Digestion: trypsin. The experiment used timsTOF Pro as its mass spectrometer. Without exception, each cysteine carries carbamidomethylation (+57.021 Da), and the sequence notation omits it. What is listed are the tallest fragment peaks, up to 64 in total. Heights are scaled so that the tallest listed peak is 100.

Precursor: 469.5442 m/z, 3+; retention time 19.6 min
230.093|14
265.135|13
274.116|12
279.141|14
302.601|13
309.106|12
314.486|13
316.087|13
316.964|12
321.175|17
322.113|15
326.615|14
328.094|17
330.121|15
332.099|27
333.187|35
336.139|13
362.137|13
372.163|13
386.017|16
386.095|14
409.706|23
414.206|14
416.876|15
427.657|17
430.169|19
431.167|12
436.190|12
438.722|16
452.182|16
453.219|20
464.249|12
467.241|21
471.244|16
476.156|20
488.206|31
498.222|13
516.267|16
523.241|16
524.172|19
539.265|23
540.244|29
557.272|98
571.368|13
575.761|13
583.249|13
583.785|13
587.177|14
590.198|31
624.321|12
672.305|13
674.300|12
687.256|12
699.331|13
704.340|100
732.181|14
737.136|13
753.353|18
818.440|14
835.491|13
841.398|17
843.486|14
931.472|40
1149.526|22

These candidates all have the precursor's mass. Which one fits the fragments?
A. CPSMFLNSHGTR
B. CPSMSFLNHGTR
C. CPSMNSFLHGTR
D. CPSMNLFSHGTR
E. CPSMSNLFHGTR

Answer: D, CPSMNLFSHGTR.

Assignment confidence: 0.99
Peak assignments:
mz,ion
704.340,y(6)
557.272,y(5)
931.472,y(8)
333.187,y(3)
590.198,b(5)
540.244,y(5)-NH3
539.265,y(5)-H2O
1149.526,y(10)
476.156,b(4)
453.219,y(4)-NH3
430.169,PSMN internal
523.241,y(9)-NH3^2
230.093,a(2)
279.141,y(5)^2
372.163,FSH internal